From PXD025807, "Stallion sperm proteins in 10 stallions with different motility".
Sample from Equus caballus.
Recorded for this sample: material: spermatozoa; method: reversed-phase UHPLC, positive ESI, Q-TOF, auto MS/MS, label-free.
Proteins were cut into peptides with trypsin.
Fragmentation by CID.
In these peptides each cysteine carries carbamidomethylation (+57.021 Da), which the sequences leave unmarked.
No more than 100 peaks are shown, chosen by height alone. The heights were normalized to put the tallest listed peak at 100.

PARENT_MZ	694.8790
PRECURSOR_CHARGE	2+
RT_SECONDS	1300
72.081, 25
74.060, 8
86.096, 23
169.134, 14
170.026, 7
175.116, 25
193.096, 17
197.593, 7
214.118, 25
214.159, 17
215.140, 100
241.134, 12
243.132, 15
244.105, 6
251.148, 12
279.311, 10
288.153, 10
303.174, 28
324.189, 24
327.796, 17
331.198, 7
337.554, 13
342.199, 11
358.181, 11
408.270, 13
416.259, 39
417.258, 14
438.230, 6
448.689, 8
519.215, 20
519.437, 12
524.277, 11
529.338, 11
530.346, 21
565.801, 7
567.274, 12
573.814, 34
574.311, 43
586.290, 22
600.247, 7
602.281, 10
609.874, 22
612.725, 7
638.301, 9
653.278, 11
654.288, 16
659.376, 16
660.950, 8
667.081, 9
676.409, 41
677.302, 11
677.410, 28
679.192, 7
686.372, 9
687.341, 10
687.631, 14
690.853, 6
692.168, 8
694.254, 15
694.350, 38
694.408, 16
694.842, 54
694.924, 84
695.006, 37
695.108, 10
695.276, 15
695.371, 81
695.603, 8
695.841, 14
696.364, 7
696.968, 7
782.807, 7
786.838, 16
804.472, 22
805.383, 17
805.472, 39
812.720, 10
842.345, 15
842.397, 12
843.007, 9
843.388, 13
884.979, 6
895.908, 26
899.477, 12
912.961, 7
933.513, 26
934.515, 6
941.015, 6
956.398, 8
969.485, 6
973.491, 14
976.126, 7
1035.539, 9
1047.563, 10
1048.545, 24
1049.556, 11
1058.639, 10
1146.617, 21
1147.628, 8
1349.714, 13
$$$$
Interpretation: EIVNEQFLLQR
Match confidence: near certain, 99%
Chemical formula: C62H101N17O19; Theoretical neutral mass: 1387.7460 Da; Mass error: -1.8 ppm; Intensity explained: 40%; Neutral mass: 1387.743 Da; Residues whose order the peaks leave open: E1-I2
Identified fragments:
175.116,y1
303.174,y2
416.259,y3
529.338,y4
676.409,y5
804.472,y6
933.513,y7
1047.563,y8
524.277,y8++
1146.617,y9
573.814,y9++
243.132,b2
342.199,b3
973.491,b8
659.376,y5-NH3
324.189,b3-H2O
438.230,b4-H2O
567.274,b5-H2O
842.397,b7-H2O
843.388,b7-NH3
215.140,a2
686.372,p-NH3++
214.118,int(VN)
519.215,int(NEQF)
72.081,Imm-V
86.096,Imm-L/I
417.258,y3 isotope
574.311,y9++ isotope
677.410,y5 isotope
934.515,y7 isotope
1147.628,y9 isotope